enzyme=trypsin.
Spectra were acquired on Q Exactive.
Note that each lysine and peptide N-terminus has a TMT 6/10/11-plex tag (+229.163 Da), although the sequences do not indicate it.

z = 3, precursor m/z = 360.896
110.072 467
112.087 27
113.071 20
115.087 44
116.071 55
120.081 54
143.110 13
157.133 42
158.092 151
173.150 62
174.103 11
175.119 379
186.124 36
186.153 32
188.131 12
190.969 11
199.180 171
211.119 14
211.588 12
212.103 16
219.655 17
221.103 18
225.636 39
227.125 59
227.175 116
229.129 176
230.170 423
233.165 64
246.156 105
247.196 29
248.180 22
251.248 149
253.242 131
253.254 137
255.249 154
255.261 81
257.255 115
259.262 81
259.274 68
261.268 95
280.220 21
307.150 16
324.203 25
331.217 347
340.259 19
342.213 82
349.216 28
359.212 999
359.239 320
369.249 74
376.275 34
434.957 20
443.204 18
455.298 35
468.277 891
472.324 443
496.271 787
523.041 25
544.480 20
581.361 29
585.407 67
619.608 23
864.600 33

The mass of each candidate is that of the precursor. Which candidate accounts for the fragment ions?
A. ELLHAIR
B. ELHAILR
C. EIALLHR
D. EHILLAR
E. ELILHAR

Answer: D
Matched b and y ions per candidate: 3 for A, 3 for B, 2 for C, 7 for D and 3 for E.

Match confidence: 0.98
Fragment annotation: 110.072 imm. H | 112.087 imm. R-NH3 | 158.092 y1-NH3 | 175.119 y1 | 199.180 int IL-CO | 227.175 int IL | 229.129 y2-NH3 | 230.170 whole tag | 246.156 y2 | 331.217 a1 | 340.259 int ILL | 342.213 y3-NH3 | 359.212 b1 | 359.239 y3 | 455.298 y4-NH3 | 468.277 a2 | 472.324 y4 | 496.271 b2 | 581.361 a3 | 585.407 y5